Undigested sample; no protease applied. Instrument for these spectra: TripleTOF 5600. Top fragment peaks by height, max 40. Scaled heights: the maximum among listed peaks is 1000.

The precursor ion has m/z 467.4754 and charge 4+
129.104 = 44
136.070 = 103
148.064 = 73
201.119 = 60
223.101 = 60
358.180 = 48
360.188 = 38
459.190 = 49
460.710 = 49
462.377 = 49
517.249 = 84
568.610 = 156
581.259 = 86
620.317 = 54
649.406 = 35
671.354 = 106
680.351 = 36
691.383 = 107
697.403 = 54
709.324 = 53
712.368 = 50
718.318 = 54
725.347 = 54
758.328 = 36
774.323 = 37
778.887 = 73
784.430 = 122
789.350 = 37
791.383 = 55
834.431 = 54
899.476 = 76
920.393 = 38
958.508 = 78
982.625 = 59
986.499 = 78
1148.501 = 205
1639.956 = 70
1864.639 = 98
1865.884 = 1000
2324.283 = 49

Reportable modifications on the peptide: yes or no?
Yes, specifically oxidation on M12.

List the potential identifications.
YSNRVVDLMAHM(+15.99)ASKE (99%)

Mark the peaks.
581.259 y5, 718.318 y6, 789.350 y7, 920.393 y8, 460.710 y8++, 517.249 y9++, 1148.501 y10, 568.610 y15+++, 620.317 b5, 358.180 int(SNR)

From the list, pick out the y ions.
y5, y6, y7, y8, y9, y10 and y15.

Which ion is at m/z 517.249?
Ion y9++ is the peak at m/z 517.249: the last 9 residues (LMAHMASKE), charge 2+.

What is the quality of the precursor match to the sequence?
Calculated m/z 467.4764 implies an error of -2.1 ppm.

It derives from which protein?
Glyceraldehyde-3-phosphate dehydrogenase (GAPDH, P04406), residues 320 to 335.